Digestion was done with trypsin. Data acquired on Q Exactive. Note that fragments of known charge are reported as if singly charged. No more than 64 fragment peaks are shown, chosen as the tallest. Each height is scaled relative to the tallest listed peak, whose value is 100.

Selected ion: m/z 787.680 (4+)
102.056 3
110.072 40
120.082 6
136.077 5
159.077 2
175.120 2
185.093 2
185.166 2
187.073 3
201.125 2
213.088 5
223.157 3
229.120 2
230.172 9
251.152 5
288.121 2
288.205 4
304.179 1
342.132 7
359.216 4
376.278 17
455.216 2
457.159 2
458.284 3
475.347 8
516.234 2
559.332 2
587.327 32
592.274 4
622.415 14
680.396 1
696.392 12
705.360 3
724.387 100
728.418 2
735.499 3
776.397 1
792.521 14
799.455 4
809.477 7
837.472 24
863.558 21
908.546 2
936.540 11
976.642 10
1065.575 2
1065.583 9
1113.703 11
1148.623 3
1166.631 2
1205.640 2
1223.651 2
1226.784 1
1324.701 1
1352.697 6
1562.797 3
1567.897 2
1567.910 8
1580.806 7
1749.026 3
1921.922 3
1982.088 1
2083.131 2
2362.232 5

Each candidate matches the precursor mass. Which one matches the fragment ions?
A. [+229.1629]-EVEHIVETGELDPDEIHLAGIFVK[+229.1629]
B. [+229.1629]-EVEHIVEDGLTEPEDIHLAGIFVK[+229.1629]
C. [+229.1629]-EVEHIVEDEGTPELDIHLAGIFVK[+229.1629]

A
Count the b and y ions that match: 24 for A, 20 for B and 18 for C.

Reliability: 99%
Assignments:
376.28,y1
475.35,y2
622.42,y3
735.50,y4
792.52,y5
863.56,y6
976.64,y7
1113.70,y8
1226.78,y9
1567.91,y12
1982.09,y16
2083.13,y17
359.22,b1
458.28,b2
587.33,b3
724.39,b4
837.47,b5
936.54,b6
1065.58,b7
1166.63,b8
1223.65,b9
1352.70,b10
1580.81,b12
1921.92,b15
1148.62,b8-H2O
1205.64,b9-H2O
1562.80,b12-H2O
559.33,a3
696.39,a4
809.48,a5
908.55,a6
1324.70,a10
159.08,int(TG)
185.09,int(DP-CO)
187.07,int(GE)
201.13,int(VE-CO)
213.09,int(DP)
223.16,int(HI-CO)
229.12,int(VE)
251.15,int(HI)
288.12,int(ETG)
342.13,int(PDE)
455.22,int(ELDP)
457.16,int(DPDE)
592.27,int(PDEIH)
705.36,int(PDEIHL)
102.06,Imm-E
110.07,Imm-H
120.08,Imm-F
230.17,tag ion